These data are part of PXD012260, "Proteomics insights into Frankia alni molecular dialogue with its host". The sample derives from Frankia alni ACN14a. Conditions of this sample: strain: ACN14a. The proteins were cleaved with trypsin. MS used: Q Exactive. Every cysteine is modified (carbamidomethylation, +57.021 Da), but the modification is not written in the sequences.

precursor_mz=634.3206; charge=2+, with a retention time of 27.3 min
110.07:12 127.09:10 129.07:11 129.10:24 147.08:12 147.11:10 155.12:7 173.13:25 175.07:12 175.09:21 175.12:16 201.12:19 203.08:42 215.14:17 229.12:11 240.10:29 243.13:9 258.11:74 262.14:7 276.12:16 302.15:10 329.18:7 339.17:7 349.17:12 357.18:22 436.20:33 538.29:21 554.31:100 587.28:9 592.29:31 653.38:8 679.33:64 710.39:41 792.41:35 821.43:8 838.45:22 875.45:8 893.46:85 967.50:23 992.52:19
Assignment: SSTVTLSGVSSDK
Confidence: secure
Close rivals: none
Modifications: none | Formula: C51H90N14O23 | Calculated mass: 1266.6303 Da | Mass error: -2.9 ppm | Intensity explained: 57% | Cleavages seen: 10 of 12 | Protein's organism: Frankia alni | Measured neutral mass: 1266.627 Da
Marked peaks:
147.11 → y(1)
262.14 → y(2)
349.17 → y(3)
436.20 → y(4)
592.29 → y(6)
679.33 → y(7)
792.41 → y(8)
893.46 → y(9)
992.52 → y(10)
175.07 → b(2)
276.12 → b(3)
129.10 → y(1)-18
875.45 → y(9)-18
538.29 → y(11)-18^2+
258.11 → b(3)-18
357.18 → b(4)-18
147.08 → a(2)
173.13 → internal TV-28
201.12 → internal TV
215.14 → internal TL
Likely interfering peptide: AMVEQGVPAGPGR/2 at m/z 634.82, with y(1) 175.12, b(2) 203.08, b(3) 302.15, y(6) 554.31, y(7) 653.38, y(8) 710.39, y(9) 838.45, y(10) 967.50